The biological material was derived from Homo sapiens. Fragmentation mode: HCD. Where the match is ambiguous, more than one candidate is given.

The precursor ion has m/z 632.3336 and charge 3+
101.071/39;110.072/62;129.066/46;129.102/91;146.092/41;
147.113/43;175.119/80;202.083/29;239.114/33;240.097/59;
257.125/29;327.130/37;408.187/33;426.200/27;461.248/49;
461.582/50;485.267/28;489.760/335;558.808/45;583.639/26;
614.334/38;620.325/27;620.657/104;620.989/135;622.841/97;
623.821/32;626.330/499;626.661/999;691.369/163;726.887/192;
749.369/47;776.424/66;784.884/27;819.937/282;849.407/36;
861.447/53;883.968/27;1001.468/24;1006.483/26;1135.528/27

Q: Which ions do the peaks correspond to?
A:
175.119 → y1 +R
558.808 → y10²⁺
622.841 → y11²⁺ +Q
691.369 → y12²⁺ +H
726.887 → y13²⁺ +A
776.424 → y14²⁺ +V
819.937 → y15²⁺ +S
883.968 → y16²⁺ +Q
257.125 → b2 +QQ
239.114 → b2-H2O
240.097 → b2-NH3
327.130 → b3-NH3
426.200 → b4-NH3
101.071 → a1
626.330 → parent-H2O³⁺
626.661 → parent-NH3³⁺
110.072 → H immonium

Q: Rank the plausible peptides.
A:
1. QQSVAHQQSGSELALRR | 99%

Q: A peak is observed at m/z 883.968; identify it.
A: That peak, m/z 883.968, is y16²⁺: the last 16 residues (QSVAHQQSGSELALRR), charge 2+.

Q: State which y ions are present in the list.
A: y1, y10, y11, y12, y13, y14, y15 and y16.

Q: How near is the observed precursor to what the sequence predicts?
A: Taking 632.3329 as the calculated m/z, the error equals +1.1 ppm.

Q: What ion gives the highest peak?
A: What appears at m/z 626.661 is parent-NH3³⁺, namely the whole peptide after loss of ammonia.